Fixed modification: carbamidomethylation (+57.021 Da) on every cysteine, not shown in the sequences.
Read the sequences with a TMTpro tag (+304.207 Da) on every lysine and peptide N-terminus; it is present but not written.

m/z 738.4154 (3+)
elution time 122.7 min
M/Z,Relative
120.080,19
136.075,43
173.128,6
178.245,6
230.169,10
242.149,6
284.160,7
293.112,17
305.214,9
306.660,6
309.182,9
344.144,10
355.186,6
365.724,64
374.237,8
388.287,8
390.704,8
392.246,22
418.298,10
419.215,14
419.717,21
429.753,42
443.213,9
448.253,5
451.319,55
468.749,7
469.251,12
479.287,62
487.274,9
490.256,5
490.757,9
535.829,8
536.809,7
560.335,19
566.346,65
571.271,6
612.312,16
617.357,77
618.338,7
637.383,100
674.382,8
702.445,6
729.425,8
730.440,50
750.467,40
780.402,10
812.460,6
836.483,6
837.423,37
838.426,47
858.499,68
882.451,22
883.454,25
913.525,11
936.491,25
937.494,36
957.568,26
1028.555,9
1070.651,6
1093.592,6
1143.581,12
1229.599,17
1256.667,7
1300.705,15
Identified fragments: y1 +K (451.319), y2 +D (566.346), y3 +A (637.383), y4 +L (750.467), y5 +Y (913.525), y6 +D (1028.555), y7 +N[Deamidated] (1143.581), y8 +L (1256.667), b1 +S (392.246), b3 +PA (560.335), b4 +G (617.357), b5 +L (730.440), b6 +Q (858.499), b7 +V (957.568), b8 +L (1070.651), b10 +N[Deamidated]D (1300.705), a5 (702.445), int LQ (242.149), int LN[Deamidated]D (344.144), int VLN[Deamidated]D (443.213), immonium Y (136.075), intact tag (305.214)
Top candidate: SPAGLQVLN[Deamidated]DYLADK
Probability correct: 99%
Modifications: deamidation on N9 | Elemental formula: C87[13C]14H163N19[15N]4O31 | Precursor mass error: +0.3 ppm | Share of listed intensity explained: 50% | From protein: Elongation factor 1-beta (EEF1B2, P24534) | Position in protein: 8-22 | Observed mass: 2212.224 Da | Residues the ladder does not order: P2-A3

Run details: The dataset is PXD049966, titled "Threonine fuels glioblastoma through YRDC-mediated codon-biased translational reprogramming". Source species: Homo sapiens. Conditions of this sample: strain: GSC456; material: glioblastoma stem cells; health: glioblastoma; fraction: 04. Peptides were produced with trypsin as the protease. Tandem mass spectra were obtained on Orbitrap Fusion Lumos by means of HCD fragmentation.